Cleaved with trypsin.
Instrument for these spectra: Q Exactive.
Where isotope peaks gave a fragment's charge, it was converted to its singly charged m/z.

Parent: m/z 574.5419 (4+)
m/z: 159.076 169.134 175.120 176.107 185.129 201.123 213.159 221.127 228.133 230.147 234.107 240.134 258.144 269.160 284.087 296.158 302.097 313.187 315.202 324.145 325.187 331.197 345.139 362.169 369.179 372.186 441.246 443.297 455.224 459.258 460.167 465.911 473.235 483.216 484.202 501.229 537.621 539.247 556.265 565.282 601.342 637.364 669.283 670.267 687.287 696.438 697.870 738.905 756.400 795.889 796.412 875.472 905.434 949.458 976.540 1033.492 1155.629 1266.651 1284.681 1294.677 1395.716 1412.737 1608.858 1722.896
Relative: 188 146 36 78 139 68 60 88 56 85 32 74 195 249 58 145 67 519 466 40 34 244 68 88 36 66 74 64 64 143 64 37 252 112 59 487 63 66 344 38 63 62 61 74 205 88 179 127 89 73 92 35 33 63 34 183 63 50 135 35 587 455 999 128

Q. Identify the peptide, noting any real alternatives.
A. SAEGDLNPVQESEDKGPVKPAK, probability 0.99

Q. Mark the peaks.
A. b2 159.076; y2-NH3 201.123; LN internal 228.133; EGD-H2O internal 284.087; EGD internal 302.097; y3 315.202; LNP internal 325.187; b4 345.139; y4 443.297; b5 460.167; b7-H2O 669.283; b7-NH3 670.267; b7 687.287; y7 696.438; y13-H2O++ 697.870; y14++ 756.400; y15-NH3++ 796.412; y11 1155.629; y12 1284.681; y13-NH3 1395.716; y13 1412.737; y15 1608.858; y16 1722.896

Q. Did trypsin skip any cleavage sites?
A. 1, located after K15.

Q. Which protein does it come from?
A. BRO1 domain-containing protein (NEMVEDRAFT_v1g183877, A7RZU6), residues 385 to 406.